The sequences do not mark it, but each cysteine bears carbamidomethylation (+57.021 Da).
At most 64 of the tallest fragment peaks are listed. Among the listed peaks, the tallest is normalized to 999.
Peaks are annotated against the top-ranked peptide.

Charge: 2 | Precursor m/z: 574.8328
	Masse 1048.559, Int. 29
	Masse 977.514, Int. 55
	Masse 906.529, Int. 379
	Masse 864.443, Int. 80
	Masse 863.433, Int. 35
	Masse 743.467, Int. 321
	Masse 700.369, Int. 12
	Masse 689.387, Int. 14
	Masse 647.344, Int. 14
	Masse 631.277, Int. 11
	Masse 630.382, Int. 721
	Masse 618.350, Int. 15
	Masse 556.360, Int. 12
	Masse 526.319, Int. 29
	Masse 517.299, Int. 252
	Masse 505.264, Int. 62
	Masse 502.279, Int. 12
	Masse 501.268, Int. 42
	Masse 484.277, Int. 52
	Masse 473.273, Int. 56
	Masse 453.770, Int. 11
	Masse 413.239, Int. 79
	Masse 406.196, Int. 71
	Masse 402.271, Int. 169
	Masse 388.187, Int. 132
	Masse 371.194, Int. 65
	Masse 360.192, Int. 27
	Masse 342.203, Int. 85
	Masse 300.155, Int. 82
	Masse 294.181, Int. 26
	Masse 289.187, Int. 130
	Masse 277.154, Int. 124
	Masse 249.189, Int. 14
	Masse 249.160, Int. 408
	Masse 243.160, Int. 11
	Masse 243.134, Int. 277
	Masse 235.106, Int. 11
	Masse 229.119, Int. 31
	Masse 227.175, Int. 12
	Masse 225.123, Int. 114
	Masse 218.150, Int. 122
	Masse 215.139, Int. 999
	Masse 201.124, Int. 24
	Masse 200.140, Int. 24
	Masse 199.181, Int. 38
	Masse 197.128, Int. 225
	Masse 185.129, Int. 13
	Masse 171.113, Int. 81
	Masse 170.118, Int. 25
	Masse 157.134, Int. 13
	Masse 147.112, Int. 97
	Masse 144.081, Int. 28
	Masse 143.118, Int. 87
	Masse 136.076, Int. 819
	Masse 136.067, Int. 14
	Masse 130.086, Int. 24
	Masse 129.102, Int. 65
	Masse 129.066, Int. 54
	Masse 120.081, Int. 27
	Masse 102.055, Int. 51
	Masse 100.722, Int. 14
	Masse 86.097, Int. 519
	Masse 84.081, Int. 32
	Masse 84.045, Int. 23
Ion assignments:
m/z 84.05: imm(E-H2O)
m/z 84.08: imm(K-NH3)
m/z 86.10: imm(L/I)
m/z 102.06: a1
m/z 129.10: y1-H2O
m/z 130.09: y1-NH3
m/z 136.08: imm(Y)
m/z 147.11: y1
m/z 157.13: internal LA-CO
m/z 185.13: internal LA
m/z 199.18: internal IL-CO
m/z 200.14: y2-H2O
m/z 201.12: y2-NH3
m/z 215.14: a2
m/z 218.15: y2
m/z 225.12: b2-H2O
m/z 227.18: internal IL
m/z 229.12: internal LD
m/z 243.13: b2
m/z 249.16: internal IY-CO
m/z 277.15: internal IY
m/z 289.19: y3
m/z 300.16: internal DLA
m/z 342.20: internal ILD
m/z 371.19: internal DLAA
m/z 388.19: b3-H2O
m/z 402.27: y4
m/z 406.20: b3
m/z 413.24: internal LDLA
m/z 453.77: y8^2
m/z 501.27: b4-H2O
m/z 505.26: internal YILD
m/z 517.30: y5
m/z 630.38: y6
m/z 743.47: y7
m/z 906.53: y8
ID: EIYILDLAAK [99%]
Theoretical neutral mass: 1147.6489 Da
Precursor error: +1.9 ppm
Intensity explained: 86%
Bond coverage: 8 of 9
Source protein: ATP-citrate synthase (PSYICH_LOCUS3022, A0A9P0CK62)
Position in protein: 210-219
Measured neutral mass: 1147.651 Da

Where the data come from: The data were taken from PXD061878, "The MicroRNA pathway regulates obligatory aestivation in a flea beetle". The sample was sourced from Psylliodes chrysocephalus. Sample conditions: material: whole body, adult females (pool of 4). The enzyme used for digestion was trypsin. Run on Q Exactive, fragmented with HCD.